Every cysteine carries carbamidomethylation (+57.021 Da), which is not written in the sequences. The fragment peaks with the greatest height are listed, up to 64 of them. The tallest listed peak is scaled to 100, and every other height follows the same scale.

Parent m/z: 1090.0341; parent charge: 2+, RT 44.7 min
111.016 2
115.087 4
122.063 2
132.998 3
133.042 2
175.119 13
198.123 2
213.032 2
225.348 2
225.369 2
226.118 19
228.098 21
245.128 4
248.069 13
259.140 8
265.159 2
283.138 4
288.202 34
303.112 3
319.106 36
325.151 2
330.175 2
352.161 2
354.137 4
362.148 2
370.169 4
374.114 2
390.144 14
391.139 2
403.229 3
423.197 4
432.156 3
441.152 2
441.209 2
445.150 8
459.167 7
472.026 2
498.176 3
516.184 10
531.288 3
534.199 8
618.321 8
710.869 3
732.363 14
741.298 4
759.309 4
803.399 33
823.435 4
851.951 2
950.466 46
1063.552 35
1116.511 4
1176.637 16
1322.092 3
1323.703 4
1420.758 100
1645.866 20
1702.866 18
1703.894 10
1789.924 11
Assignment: SCAASGPQPFLLFANSQDIR
Confidence in the match: secure, 99%
Molecular formula: C95H147N27O30S
Calculated monoisotopic mass: 2178.0528 Da
Mass error: +0.4 ppm
From protein: Pro-epidermal growth factor (EGF, P01133)
Residues: 475-494
Taxon: Homo sapiens
Measured neutral mass: 2178.054 Da
Identified fragments:
175.119: y1
288.202: y2
403.229: y3
531.288: y4
618.321: y5
732.363: y6
803.399: y7
950.466: y8
1063.552: y9
1176.637: y10
1323.703: y11
1420.758: y12
1645.866: y14
823.435: y14 2+
851.951: y15 2+
1789.924: y16
248.069: b2
319.106: b3
390.144: b4
534.199: b6
759.309: b8
1116.511: b11
459.167: b5-H2O
516.184: b6-H2O
741.298: b8-H2O
362.148: a4
198.123: int PQ-CO
226.118: int PQ
245.128: int PF
283.138: int GPQ
303.112: int CAA
370.169: int SGPQ
133.042: immonium C(cam)

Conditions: Organism: Homo sapiens. Peptide fragmentation: HCD.